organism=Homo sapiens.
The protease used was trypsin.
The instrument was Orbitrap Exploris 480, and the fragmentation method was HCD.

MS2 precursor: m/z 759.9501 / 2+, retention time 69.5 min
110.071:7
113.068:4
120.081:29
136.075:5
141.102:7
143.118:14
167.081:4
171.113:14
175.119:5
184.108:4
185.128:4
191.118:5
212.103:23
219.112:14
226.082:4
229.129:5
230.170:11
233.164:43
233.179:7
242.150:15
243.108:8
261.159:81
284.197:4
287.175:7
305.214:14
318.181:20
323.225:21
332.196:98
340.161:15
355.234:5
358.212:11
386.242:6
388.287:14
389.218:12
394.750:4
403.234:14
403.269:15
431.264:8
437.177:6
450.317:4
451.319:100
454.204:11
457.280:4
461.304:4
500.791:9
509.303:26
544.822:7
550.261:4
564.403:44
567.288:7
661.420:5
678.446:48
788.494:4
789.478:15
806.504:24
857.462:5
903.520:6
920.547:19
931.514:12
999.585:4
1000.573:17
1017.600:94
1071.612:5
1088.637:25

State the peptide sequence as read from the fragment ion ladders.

The precursor has m/z 759.9501 and charge 2+, which gives a neutral mass of 1517.886 Da.

With water plus a proton (19.018) as the starting point, the y ladder from the C-terminus reads:
y1 451.319: +432.301 = K(+304.21)
y2 564.403: +113.084 = L/I
y3 678.446: +114.043 = N
y4 806.504: +128.058 = Q
y5 920.547: +114.043 = N
y6 1017.600: +97.053 = P
y7 1088.637: +71.037 = A
Gap between the last y ion and the whole peptide (MH+): 430.26 = a stretch that the mass alone does not identify

The b series is read from the N-terminus and starts from a proton (1.007):
b2 261.159: +260.152 = maybe F + L/I; order not shown
b3 332.196: +71.037 = A
b4 431.264: +99.068 = V

Reading, N- to C-terminus: [260.152]AVAPNQNLK[+304.2071] (unresolved stretches are given as masses). L = Leu or Ile.

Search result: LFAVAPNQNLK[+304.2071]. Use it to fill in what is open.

Gap 260.152 -> LF (260.152)
Peptide mass: 1517.889 Da (calculated).

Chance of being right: 99%
Ions assigned:
  120.081 F immonium
  143.118 internal-AV-CO
  171.113 internal-AV
  184.108 internal-PN-CO
  191.118 internal-FA-CO
  212.103 internal-PN
  219.112 internal-FA
  233.164 a2
  242.150 internal-AVA
  243.108 internal-NQ
  261.159 b2
  305.214 tag ion
  318.181 internal-FAV
  332.196 b3
  340.161 internal-PNQ
  389.218 internal-FAVA
  403.269 a4
  431.264 b4
  451.319 y1
  454.204 internal-PNQN
  500.791 y6-NH3++
  509.303 y6++
  544.822 y7++
  564.403 y2
  567.288 internal-PNQNL
  661.420 y3-NH3
  678.446 y3
  788.494 y4-H2O
  789.478 y4-NH3
  806.504 y4
  903.520 y5-NH3
  920.547 y5
  1000.573 y6-NH3
  1017.600 y6
  1071.612 y7-NH3
  1088.637 y7